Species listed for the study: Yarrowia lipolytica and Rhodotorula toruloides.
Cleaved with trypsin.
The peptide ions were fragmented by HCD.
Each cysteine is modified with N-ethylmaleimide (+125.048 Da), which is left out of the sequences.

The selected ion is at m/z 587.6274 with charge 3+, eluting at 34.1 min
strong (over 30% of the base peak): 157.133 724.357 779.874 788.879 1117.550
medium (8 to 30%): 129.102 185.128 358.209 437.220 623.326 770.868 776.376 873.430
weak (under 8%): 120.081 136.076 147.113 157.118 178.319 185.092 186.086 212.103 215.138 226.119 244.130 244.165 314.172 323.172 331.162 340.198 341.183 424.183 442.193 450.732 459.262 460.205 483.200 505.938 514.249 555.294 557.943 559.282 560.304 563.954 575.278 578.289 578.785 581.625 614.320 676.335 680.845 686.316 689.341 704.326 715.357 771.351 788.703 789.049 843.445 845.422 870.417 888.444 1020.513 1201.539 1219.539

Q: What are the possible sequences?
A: AIESDKPFPSETTPNK
Confidence: 0.99

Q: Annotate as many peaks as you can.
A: y1 (147.113); y3 (358.209); y4 (459.262); y5 (560.304); y6 (689.341); y7 (776.376); y8 (873.430); y8 2+ (437.220); y9 (1020.513); y10 (1117.550); y10 2+ (559.282); y11 2+ (623.326); y12 2+ (680.845); y13 2+ (724.357); y14 2+ (788.879); y15 2+ (845.422); b2 (185.128); b3 (314.172); b8 (888.444); y1-H2O (129.102); y2-NH3 (244.130); y3-H2O (340.198); y3-NH3 (341.183); y11-H2O 2+ (614.320); y13-H2O 2+ (715.357); y14-H2O 2+ (779.874); a2 (157.133); prec-H2O 3+ (581.625); int(PS) (185.092); int(PN) (212.103); int(SDK) (331.162); int(ESDK) (460.205); imm F (120.081)

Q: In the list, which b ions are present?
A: b2, b3 and b8.

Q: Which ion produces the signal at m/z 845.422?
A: The peak at m/z 845.422 is assigned to y15 2+, which represents the last 15 residues (IESDKPFPSETTPNK), charge 2+.